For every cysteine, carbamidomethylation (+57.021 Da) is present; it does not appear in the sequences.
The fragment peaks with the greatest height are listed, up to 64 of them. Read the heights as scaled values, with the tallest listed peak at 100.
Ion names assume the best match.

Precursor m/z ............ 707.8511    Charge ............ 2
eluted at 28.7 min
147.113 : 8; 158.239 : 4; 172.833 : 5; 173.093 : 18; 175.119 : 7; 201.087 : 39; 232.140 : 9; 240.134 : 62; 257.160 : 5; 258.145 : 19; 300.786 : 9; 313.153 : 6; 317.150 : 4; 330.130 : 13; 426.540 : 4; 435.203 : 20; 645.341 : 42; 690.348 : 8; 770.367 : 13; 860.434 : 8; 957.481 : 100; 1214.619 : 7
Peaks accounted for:
147.113 → y1 +K
435.203 → y3 +CQ
645.341 → y5 +PI
860.434 → y7 +SQ
957.481 → y8 +P
1214.619 → y10 +EK
201.087 → b2 +AE
330.130 → b3 +E
770.367 → b7
257.160 → y2-H2O
258.145 → y2-NH3
173.093 → a2
313.153 → internal PSQ
Putative peptide: AEEKPSQPICQK - 99%
PTMs: only the fixed ones | Molecular formula: C59H99N17O21S | Taxon: Rattus norvegicus | Residues whose order the peaks leave open: A1-E2, S6-Q7, P8-I9, C10-Q11

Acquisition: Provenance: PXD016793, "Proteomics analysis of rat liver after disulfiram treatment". Origin (species): Rattus norvegicus. The sample: strain: Sprague-Dawley; material: liver; treatment: none (standard diet alone); dose: 0 mg/kg body weight; medium: standard diet; time: 12 weeks. Enzyme used for proteolysis: trypsin. Peptides were fragmented with HCD and the spectra were recorded on Q Exactive.